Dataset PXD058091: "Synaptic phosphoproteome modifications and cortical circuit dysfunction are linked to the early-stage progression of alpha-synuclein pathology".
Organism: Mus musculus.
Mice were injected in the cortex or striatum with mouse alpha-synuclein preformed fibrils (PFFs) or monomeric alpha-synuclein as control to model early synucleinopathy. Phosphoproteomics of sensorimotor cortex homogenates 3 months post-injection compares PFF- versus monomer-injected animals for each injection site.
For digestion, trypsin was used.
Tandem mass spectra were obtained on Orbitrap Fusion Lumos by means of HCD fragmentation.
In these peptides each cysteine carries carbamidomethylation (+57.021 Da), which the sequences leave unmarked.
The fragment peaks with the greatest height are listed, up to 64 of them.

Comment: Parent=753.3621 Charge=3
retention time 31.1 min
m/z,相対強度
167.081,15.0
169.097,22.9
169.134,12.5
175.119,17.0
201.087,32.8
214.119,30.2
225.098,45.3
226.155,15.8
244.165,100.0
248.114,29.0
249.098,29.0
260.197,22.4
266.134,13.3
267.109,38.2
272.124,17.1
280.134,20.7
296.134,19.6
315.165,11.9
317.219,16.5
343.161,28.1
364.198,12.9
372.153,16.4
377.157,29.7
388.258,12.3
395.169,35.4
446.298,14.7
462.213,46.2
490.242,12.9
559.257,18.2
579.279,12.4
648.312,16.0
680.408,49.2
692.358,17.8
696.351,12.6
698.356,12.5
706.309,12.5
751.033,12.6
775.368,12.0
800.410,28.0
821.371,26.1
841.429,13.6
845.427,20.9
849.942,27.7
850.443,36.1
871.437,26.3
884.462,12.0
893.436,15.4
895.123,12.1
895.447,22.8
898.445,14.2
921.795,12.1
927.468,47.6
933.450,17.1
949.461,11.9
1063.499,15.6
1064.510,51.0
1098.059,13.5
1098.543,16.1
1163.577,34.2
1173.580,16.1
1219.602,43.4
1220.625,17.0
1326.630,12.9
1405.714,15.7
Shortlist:
#1 HSAPS[Phospho]PPVSVGSEEHPHSVLK (prob. 0.99)
Precursor mass error: +5.1 ppm
Explained intensity: 27%
Cleavages seen: 9 of 20
Organism: Mus musculus
Observed mass: 2257.064 Da
Marked peaks: 260.20 -> y2, 446.30 -> y4, 680.41 -> y6, 1219.60 -> y11, 1405.71 -> y13, 849.94 -> y16²⁺, 933.45 -> y17²⁺, 225.10 -> b2, 296.13 -> b3, 841.43 -> y16-NH3²⁺, 884.46 -> y17-H3PO4²⁺, 462.21 -> b5-H3PO4, 559.26 -> b6-H3PO4, 280.13 -> b6-H3PO4²⁺, 850.44 -> y16²⁺ iso1
Apparently also in the isolation window: AAAEVNQEYGLDPK [z=2] - 214.12 -> b3, 244.17 -> y2, 343.16 -> b4, 692.36 -> y6, 949.46 -> y8, 1063.50 -> y9